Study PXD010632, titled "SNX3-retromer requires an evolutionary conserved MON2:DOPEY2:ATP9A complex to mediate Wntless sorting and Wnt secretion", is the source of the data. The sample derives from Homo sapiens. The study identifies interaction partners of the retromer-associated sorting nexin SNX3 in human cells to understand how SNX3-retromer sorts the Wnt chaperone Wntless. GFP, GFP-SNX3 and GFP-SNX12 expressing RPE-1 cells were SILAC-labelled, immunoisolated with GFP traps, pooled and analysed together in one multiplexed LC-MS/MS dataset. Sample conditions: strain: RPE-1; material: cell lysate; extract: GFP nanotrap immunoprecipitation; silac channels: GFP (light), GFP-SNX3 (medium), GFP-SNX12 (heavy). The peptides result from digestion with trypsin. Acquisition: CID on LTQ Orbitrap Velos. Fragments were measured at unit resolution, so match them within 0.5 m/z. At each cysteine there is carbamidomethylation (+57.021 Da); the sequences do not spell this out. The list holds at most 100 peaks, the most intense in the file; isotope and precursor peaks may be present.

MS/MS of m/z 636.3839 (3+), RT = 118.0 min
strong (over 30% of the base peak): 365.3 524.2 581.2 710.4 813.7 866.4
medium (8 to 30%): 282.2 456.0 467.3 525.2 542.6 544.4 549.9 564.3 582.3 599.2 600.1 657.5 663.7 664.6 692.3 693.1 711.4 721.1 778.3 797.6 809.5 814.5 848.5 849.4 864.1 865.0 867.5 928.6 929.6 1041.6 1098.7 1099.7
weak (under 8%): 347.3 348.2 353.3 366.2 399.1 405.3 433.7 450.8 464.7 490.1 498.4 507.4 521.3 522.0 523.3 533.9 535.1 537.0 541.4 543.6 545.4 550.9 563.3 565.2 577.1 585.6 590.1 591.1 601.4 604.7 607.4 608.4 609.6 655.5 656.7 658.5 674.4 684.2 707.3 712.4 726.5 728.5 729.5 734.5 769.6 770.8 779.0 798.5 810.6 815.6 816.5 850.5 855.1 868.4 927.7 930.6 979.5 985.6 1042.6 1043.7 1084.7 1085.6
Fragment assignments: y2+ +TR[Label:13C(6)] = 282.2 | y4+ +NA = 467.3 | y5+ +G = 524.2 | y6+ +G = 581.2 | y7+ +E = 710.4 | y8+ +V = 809.5 | y9+ +G = 866.4 | y10+ +I = 979.5 | b6+ = 544.4 | b7+ +I = 657.5 | b8+ +A = 728.5 | b10+ +SL = 928.6 | b11+ +I = 1041.6 | b12+ +G = 1098.7 | b12++ = 549.9 | b16++ = 721.1 | b17++ +N = 778.3 | b18++ +A = 813.7 | b19++ +T = 864.1 | y6-H2O+ = 563.3 | y6-NH3+ = 564.3 | y9-H2O+ = 848.5 | y9-NH3+ = 849.4 | b9-H2O+ = 797.6 | b10-H2O++ = 456.0 | y7-H2O+ or b15++ = 692.3 | y5+ isotope = 525.2 | y6-NH3+ isotope = 565.2 | y6+ isotope = 582.3 | b7+ isotope = 658.5 | y7+ isotope = 711.4 | y8+ isotope = 810.6 | y9+ isotope = 867.5 | b10+ isotope = 929.6 | b11+ isotope = 1042.6 | b12+ isotope = 1099.7
ID: K[Label:2H(4)]GGILAIASLIGVEGGNATR[Label:13C(6)] (99%)
Elemental formula: C76[13C]6H141[2H]4N25O26
Monoisotopic mass: 1906.1245 Da
Intensity explained: 58%
Backbone bonds with an ion: 13 of 19
Taxon: Homo sapiens
Measured neutral mass: 1906.130 Da
Order not shown by the fragments: K1-A6, S9-L10